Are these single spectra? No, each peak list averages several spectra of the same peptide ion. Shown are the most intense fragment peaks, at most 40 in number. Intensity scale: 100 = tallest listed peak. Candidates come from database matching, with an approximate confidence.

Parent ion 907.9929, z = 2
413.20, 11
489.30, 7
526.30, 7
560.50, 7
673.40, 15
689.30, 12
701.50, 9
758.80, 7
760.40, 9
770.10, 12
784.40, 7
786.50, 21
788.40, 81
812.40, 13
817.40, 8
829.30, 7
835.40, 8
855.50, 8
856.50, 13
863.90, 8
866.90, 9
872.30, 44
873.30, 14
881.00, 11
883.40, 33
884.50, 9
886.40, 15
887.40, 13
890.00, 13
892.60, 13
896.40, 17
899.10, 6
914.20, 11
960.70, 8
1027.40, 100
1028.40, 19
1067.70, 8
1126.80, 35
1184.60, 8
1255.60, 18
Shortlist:
1. LFLDAEVLPGEEIELK [0.99]
Molecular formula: C84H135N17O27; Monoisotopic mass: 1813.9713 Da; Matched intensity: 57%; Bond coverage: 8 of 15; Residues whose order the peaks leave open: L1-D4, E12-K16
Labelled peaks:
  760.40 y6
  817.40 y7
  914.20 y8
  1027.40 y9
  1126.80 y10
  1255.60 y11
  489.30 b4
  560.50 b5
  689.30 b6
  788.40 b7
  1184.60 b11
  896.40 y8-H2O
  883.40 b8-H2O
  899.10 precursor-H2O(2+)
  884.50 b8-H2O+i
  1028.40 y9+i

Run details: The specimen is from Schizosaccharomyces pombe. Ions fragmented via CID. Fragments were measured at unit resolution, so match them within 0.5 m/z.